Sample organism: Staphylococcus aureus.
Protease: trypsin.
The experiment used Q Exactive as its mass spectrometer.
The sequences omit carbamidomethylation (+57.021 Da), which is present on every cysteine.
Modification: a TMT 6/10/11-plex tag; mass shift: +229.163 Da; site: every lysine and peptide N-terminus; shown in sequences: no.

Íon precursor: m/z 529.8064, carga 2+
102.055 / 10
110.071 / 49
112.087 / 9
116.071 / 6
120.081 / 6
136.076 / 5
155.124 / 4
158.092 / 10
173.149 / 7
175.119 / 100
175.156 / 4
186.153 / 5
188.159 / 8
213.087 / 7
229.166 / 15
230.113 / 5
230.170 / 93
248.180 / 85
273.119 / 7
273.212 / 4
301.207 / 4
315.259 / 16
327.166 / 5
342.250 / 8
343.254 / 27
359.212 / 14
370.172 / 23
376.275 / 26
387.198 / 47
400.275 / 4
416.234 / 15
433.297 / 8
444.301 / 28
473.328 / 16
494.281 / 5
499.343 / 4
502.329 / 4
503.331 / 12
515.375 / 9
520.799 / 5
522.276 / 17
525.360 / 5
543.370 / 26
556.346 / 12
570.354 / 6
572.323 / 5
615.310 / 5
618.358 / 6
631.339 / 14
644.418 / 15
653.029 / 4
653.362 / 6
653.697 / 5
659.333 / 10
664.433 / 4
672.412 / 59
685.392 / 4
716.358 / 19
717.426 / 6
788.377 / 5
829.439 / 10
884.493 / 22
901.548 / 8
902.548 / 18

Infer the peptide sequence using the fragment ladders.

For precursor m/z 529.8064 and charge 2+: neutral mass 1057.598 Da.

We read the y series from the C-terminus, starting from water plus a proton (19.018):
y1 175.119: +156.101 = R
y3 387.198: +212.079 = tentatively D + P, order unknown
y5 615.310: +228.112 = tentatively D + L/I, or E + V, or M + P, order unknown
y6 716.358: +101.048 = T
From the last y ion to the intact peptide (MH+): 342.25 = L/I with the terminal +229.16

Reading from the N-terminal end, the b series starts at a proton (1.007):
b1 343.254: +342.247 = L/I with the terminal +229.16
b2 444.301: +101.047 = T
b3 543.370: +99.069 = V
b4 672.412: +129.042 = E
b6 884.493: +212.081 = tentatively D + P, order unknown
Final b -> MH+ less water: 156.10 = R

Sequence with mass gaps: LTVE[212.081 Da]R. I and L are not distinguished.

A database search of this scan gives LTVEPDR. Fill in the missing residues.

PD accounts for the 212.081 gap (calc. 212.080).
Its calculated mass is 1057.597 Da, and the precursor gives 1057.598.

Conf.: 0.99
Assigned peaks:
102.06 immonium E
112.09 immonium R-NH3
158.09 y1-NH3
175.12 y1
213.09 int. PD
230.17 intact tag
273.12 y2-NH3
315.26 a1
343.25 b1
370.17 y3-NH3
387.20 y3
444.30 b2
515.38 a3
520.80 precursor-H2O++
525.36 b3-H2O
543.37 b3
615.31 y5
644.42 a4
672.41 b4
716.36 y6
884.49 b6